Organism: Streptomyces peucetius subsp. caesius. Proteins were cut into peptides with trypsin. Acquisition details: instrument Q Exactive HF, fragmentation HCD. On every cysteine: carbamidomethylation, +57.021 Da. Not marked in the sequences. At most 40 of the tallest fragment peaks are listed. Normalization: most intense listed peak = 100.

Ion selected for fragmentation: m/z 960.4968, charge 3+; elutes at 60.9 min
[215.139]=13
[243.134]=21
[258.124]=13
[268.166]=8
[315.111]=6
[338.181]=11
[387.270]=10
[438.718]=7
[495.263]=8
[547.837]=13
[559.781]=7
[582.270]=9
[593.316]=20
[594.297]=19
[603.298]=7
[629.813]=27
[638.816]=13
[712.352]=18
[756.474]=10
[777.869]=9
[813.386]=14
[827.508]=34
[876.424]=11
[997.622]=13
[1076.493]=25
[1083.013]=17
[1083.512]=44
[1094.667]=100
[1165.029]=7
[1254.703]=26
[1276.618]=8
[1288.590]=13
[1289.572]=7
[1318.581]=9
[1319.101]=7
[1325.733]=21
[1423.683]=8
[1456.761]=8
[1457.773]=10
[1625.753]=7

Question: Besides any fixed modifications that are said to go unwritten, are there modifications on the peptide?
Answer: No, none to report.

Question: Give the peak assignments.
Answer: 387.270 -> y3 +LVR; 756.474 -> y7; 827.508 -> y8 +A; 997.622 -> y10 +GI; 1094.667 -> y11 +P; 547.837 -> y11++; 1254.703 -> y12 +C; 1325.733 -> y13 +A; 1456.761 -> y14 +M; 593.316 -> b5; 876.424 -> b8 +PGE; 438.718 -> b8++; 495.263 -> b9++ +I; 559.781 -> b10++ +E; 603.298 -> b11++ +S; 1276.618 -> b12 +A; 638.816 -> b12++; 1423.683 -> b13 +F; 712.352 -> b13++; 777.869 -> b14++ +M; 1625.753 -> b15 +A; 813.386 -> b15++; 594.297 -> b11-H2O++; 629.813 -> b12-H2O++; 215.139 -> int IE-CO; 243.134 -> int IE; 268.166 -> int PGI; 315.111 -> int CPG; 1457.773 -> y14 isotope

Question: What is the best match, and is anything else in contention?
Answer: GHRIEPGEIESAFMACPGIAQAAVLVR - 99%

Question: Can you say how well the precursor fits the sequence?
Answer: A theoretical m/z of 960.4933 puts the error at +3.6 ppm.

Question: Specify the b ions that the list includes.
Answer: b5, b8, b9, b10, b11, b12, b13, b14 and b15.

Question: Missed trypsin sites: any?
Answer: Count: 1. Location: after R3.

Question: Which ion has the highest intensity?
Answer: That's y11 at m/z 1094.667, in other words the last 11 residues (PGIAQAAVLVR), charge 1+.